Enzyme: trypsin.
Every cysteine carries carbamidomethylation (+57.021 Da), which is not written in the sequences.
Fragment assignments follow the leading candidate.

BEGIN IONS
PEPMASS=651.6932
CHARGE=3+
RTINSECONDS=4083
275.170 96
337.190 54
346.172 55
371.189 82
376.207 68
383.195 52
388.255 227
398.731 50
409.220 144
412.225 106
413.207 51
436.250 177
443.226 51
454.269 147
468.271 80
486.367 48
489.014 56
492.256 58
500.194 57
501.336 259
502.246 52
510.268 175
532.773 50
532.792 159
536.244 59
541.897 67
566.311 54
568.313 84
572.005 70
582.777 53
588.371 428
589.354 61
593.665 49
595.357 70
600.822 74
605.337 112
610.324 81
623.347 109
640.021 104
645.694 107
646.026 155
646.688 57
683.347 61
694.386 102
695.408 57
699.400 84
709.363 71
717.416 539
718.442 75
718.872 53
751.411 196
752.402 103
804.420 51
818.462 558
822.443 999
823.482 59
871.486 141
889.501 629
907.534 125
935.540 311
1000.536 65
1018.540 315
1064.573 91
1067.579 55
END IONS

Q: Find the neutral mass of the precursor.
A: Mass (neutral) 1952.058 Da, computed as (m/z − 1.00728) × 3.

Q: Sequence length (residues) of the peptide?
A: It has 19 residues.

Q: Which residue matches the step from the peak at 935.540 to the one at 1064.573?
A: The difference is 129.033, which corresponds to glutamate (E), residue mass 129.043.

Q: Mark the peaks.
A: 275.170: y2; 371.189: internal GALE; 376.207: b8²⁺; 388.255: y3; 409.220: b4; 436.250: y8-H2O²⁺; 468.271: b10²⁺; 492.256: b5-H2O; 501.336: y4; 510.268: b5; 532.792: b11²⁺; 566.311: y10²⁺; 568.313: b12²⁺; 588.371: y5; 595.357: a6; 605.337: b6-H2O; 623.347: b6; 645.694: parent-H2O³⁺; 646.026: parent-NH3³⁺; 683.347: b14²⁺; 694.386: b7; 699.400: y6-H2O; 717.416: y6; 751.411: b8; 818.462: y7; 822.443: b9; 871.486: y8-H2O; 889.501: y8; 907.534: a10; 935.540: b10; 1000.536: y9-H2O; 1018.540: y9; 1064.573: b11

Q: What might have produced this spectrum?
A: SALHTIAGALEATESLLQK [99%]

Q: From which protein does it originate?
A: FIGNL1-interacting regulator of recombination and mitosis (FIRRM, Q9NSG2), residues 806 to 824.

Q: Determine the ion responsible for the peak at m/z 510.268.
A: The annotation at m/z 510.268 is b5, which stands for the first 5 residues (SALHT), charge 1+.

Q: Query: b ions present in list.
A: b4, b5, b6, b7, b8, b9, b10, b11, b12 and b14.